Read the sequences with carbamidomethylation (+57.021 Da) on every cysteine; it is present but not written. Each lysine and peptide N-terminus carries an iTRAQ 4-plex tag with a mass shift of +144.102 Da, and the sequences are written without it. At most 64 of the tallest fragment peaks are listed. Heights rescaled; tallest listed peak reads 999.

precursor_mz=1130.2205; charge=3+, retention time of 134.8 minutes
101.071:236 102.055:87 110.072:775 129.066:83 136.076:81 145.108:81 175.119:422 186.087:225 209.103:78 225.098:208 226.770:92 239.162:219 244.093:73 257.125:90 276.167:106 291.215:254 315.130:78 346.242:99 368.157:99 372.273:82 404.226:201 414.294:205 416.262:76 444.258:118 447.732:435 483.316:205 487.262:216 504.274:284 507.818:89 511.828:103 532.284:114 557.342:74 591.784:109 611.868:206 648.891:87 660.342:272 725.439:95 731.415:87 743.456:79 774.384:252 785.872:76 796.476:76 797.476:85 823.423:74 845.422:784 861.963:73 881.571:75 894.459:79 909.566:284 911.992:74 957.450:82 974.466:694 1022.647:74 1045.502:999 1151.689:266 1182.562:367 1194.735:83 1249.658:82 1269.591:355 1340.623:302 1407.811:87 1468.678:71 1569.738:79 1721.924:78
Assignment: IRS[Phospho]IEALLEAGQAQDTQASHAEANQQQTR (0.99)
PTMs: phosphorylation on S3; Elemental formula: C133[13C]3H227N45[15N]O53P; Monoisotopic mass: 3387.6290 Da; Error: +3.1 ppm; Share of listed intensity explained: 82%; Neutral mass: 3387.640 Da
Explained peaks: 101.071 = imm. Q | 102.055 = imm. E | 110.072 = imm. H | 129.066 = int(AG) | 145.108 = intact tag | 175.119 = y1 | 186.087 = int(GQ) | 209.103 = int(HA) | 225.098 = int(SH) | 244.093 = int(QD) | 257.125 = int(QQ) | 276.167 = y2 | 315.130 = int(AQD) | 404.226 = y3 | 414.294 = b2 | 447.732 = b6^2 | 483.316 = b3-H3PO4 | 504.274 = b7^2 | 511.828 = b8-H3PO4^2 | 532.284 = y4 | 591.784 = y10^2 | 611.868 = b10-H3PO4^2 | 660.342 = y5 | 725.439 = b5-H3PO4 | 774.384 = y6 | 796.476 = b6-H3PO4 | 823.423 = b5 | 845.422 = y7 | 894.459 = b6 | 909.566 = b7-H3PO4 | 911.992 = b16-H3PO4^2 | 974.466 = y8 | 1022.647 = b8-H3PO4 | 1045.502 = y9 | 1151.689 = b9-H3PO4 | 1182.562 = y10 | 1249.658 = b9 | 1269.591 = y11 | 1340.623 = y12 | 1407.811 = b12-H3PO4 | 1468.678 = y13 | 1569.738 = y14 | 1721.924 = b15-H3PO4

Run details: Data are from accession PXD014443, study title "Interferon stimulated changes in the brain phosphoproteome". Species: Mus musculus. Protease: trypsin. MS used: Q Exactive.